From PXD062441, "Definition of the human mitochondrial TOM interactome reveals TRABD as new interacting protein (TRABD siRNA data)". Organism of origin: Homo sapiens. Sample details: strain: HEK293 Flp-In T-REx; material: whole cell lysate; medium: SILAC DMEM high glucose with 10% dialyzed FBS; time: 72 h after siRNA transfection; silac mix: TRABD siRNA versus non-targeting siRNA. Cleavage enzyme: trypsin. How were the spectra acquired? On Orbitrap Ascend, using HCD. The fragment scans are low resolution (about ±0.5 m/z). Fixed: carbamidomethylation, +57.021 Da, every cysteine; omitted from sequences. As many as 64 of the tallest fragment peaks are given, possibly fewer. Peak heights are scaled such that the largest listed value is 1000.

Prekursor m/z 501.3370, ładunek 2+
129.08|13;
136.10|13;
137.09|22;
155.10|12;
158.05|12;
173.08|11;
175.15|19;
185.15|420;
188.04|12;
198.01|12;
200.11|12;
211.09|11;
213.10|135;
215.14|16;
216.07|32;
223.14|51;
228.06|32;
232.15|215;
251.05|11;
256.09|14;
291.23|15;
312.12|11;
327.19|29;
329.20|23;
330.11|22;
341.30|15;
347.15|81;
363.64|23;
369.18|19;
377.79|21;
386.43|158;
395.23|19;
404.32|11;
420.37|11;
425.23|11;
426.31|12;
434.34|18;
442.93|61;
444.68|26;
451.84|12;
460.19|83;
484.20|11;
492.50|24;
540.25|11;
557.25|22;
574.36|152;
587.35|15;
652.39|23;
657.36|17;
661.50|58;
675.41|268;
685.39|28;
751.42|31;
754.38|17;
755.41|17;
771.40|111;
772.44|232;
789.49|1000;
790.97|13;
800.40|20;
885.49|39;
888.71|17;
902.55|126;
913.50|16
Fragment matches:
661.50 y6
789.49 y7 +Q
444.68 y8 2+ +V
213.10 b2 +LV
137.09 y1-H2O
771.40 y7-H2O
772.44 y7-NH3
185.15 a2
386.43 y3-H2O or y7-H2O 2+
492.50 precursor-H2O 2+
Best match: LVQGSILK(+8)K(+8) (99%)
Modified residues: a heavy SILAC label on K8 and a heavy SILAC label on K9
Formula: C33[13C]12H84N8[15N]4O12
Matched intensity: 54%
Bonds covered: 3 of 8
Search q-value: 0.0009
Order not shown by the fragments: G4-K9